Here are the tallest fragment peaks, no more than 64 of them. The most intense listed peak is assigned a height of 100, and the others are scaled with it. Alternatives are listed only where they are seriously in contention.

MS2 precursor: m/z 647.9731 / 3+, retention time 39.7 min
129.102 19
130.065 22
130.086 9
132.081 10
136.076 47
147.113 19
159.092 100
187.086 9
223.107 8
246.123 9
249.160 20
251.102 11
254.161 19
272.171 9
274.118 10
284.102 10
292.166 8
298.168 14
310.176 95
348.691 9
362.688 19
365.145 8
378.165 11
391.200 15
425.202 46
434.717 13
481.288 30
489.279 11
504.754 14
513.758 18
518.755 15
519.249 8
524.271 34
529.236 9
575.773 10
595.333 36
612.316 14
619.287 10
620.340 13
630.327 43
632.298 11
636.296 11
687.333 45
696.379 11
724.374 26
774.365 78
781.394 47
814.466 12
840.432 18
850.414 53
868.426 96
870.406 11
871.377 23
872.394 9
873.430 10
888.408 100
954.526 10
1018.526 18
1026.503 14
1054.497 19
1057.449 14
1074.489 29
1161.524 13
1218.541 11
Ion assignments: y(1) at 147.113 | y(2) at 310.176 | y(3) at 425.202 | y(4) at 524.271 | y(5) at 687.333 | y(6) at 774.365 | y(7) at 888.408 | y(8) at 1074.489 | y(9) at 1161.524 | y(10) at 1218.541 | b(2) at 254.161 | b(4) at 481.288 | b(5) at 595.333 | b(5) 2+ at 298.168 | b(6) at 724.374 | b(6) 2+ at 362.688 | b(7) at 781.394 | b(7) 2+ at 391.200 | b(8) at 868.426 | b(8) 2+ at 434.717 | b(9) at 1054.497 | y(1)-H2O at 129.102 | y(1)-NH3 at 130.086 | y(2)-H2O at 292.166 | y(7)-H2O at 870.406 | y(7)-NH3 at 871.377 | y(8)-NH3 2+ at 529.236 | b(8)-H2O at 850.414 | b(9)-H2O 2+ at 518.755 | b(10)-H2O 2+ at 575.773 | b(11)-H2O 2+ at 619.287 | a(6) at 696.379 | a(8) at 840.432 | a(9) at 1026.503 | SY-CO internal at 223.107 | SW-CO internal at 246.123 | SY internal at 251.102 | SW internal at 274.118 | NSY internal at 365.145 | YVD internal at 378.165 | imm. Y at 136.076 | imm. W at 159.092
Best match: PRVQNEGSWNSYVDYK
Posterior probability: 99%
Mods: none; Molecular formula: C86H124N24O28; Precursor error: -2.2 ppm; Share of listed intensity explained: 80%; Source protein: Sorting nexin-11 (SNX11, Q9Y5W9); Organism: Homo sapiens; Neutral mass: 1940.897 Da

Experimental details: Sample origin: Homo sapiens. Fragmentation | HCD.